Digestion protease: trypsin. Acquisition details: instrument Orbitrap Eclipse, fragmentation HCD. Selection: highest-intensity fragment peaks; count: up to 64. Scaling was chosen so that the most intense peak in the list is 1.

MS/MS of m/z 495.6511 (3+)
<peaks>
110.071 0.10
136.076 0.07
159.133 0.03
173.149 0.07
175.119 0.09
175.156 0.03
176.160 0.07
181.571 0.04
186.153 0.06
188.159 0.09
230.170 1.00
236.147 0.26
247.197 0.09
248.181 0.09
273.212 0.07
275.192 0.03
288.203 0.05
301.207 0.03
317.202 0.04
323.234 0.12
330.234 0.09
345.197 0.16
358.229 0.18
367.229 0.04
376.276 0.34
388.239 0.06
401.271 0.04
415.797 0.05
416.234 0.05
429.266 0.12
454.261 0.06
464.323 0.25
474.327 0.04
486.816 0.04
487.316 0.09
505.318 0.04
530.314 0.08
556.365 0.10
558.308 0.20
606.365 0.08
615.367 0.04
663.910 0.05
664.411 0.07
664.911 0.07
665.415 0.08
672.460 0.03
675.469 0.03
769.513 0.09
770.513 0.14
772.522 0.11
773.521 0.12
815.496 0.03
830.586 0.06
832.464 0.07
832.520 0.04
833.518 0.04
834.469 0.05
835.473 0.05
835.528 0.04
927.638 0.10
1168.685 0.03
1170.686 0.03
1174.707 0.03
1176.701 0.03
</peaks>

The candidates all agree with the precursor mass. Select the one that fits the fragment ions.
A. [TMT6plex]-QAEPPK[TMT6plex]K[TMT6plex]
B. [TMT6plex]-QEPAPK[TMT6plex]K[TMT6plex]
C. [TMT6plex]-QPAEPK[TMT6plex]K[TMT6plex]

Final answer: A, [TMT6plex]-QAEPPK[TMT6plex]K[TMT6plex]. Match counts for b and y ions: 8 for A, 4 for B and 4 for C.

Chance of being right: 0.99
Peaks accounted for: 230.170 tag ion, 330.234 a1, 358.229 b1, 376.276 y1, 401.271 a2, 415.797 y3 2+, 429.266 b2, 464.323 y4 2+, 530.314 a3, 558.308 b3, 830.586 y3, 927.638 y4